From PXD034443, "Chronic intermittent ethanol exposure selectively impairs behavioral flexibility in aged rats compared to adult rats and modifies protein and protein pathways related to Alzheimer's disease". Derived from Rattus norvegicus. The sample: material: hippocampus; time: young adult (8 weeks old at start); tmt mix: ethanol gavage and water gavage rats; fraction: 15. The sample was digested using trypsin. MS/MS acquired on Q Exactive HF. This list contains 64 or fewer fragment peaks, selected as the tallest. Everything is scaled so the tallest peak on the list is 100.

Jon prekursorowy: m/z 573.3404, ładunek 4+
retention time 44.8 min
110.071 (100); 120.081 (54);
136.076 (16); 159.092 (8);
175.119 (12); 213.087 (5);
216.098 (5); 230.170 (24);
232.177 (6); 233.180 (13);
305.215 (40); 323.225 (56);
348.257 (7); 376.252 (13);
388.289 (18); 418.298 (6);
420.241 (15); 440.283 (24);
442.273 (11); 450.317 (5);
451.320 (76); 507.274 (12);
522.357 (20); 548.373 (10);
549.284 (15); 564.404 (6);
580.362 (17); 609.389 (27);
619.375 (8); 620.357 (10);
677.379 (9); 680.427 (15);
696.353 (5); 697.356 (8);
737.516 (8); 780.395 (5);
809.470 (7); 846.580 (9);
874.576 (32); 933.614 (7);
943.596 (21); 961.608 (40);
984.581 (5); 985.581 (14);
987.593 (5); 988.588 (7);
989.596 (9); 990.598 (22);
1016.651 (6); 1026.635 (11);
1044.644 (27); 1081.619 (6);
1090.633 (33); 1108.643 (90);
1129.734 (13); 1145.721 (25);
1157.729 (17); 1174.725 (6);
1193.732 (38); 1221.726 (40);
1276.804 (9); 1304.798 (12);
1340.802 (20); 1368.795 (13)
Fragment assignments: {"451.320": "y1", "522.357": "y2", "609.389": "y3", "680.427": "y4", "809.470": "y5", "737.516": "b1", "874.576": "b2", "961.608": "b3", "1108.643": "b4", "1221.726": "b5", "1368.795": "b6", "943.596": "b3-18", "1044.644": "b4-64", "1090.633": "b4-18", "1157.729": "b5-64", "1304.798": "b6-64", "846.580": "a2", "933.614": "a3", "1193.732": "a5", "1340.802": "a6", "110.071": "imm. H", "120.081": "imm. F", "305.215": "cleaved tag"}
Rank 1: (+304.21)-K(+304.21)HSM(+15.99)LFIEASAK(+304.21) (confidence 99%)
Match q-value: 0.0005 | Order not fixed by the main ion series: none